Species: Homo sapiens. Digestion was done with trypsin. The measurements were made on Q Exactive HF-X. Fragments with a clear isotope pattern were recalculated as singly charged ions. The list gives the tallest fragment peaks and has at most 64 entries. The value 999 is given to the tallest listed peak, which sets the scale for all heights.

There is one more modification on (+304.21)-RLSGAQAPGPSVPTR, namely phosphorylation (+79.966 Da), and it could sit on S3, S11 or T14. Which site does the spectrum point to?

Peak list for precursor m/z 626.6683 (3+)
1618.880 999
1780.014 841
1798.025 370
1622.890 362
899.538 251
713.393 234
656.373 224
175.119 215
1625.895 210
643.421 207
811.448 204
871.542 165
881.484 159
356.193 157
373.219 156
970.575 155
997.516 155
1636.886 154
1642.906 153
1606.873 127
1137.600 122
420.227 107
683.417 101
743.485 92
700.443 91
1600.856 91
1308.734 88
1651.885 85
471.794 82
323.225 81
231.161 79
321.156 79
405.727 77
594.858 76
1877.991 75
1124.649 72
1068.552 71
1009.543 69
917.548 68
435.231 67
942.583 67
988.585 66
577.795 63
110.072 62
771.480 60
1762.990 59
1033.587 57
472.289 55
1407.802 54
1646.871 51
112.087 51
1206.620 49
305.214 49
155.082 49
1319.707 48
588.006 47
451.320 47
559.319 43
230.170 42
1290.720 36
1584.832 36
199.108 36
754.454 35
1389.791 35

With the modification on S3 there is a fit to y6 at 656.373, y7 at 713.393 and y9 at 881.484; with it on S11 there is not. A modification at S3 accounts for y6 at 656.373, y7 at 713.393 and y9 at 881.484, whereas one at T14 does not. The modification resides on S3; written in full, (+304.21)-RLS(+79.97)GAQAPGPSVPTR.

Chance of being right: 0.99
Labelled peaks: 175.119 (y1), 373.219 (y3), 472.289 (y4), 559.319 (y5), 656.373 (y6), 713.393 (y7), 405.727 (y8++), 881.484 (y9), 1009.543 (y10), 1137.600 (y12), 231.161 (b1++), 435.231 (b5++), 997.516 (b6), 1068.552 (b7), 356.193 (y3-NH3), 1206.620 (y13-H3PO4), 1319.707 (y14-H3PO4), 643.421 (b3-H3PO4), 700.443 (b4-H3PO4), 771.480 (b5-H3PO4), 899.538 (b6-H3PO4), 970.575 (b7-H3PO4), 1124.649 (b9-H3PO4), 1308.734 (b11-H3PO4), 1407.802 (b12-H3PO4), 1584.832 (b13-H2O), 1877.991 (precursor), 112.087 (immonium R-NH3), 305.214 (intact tag)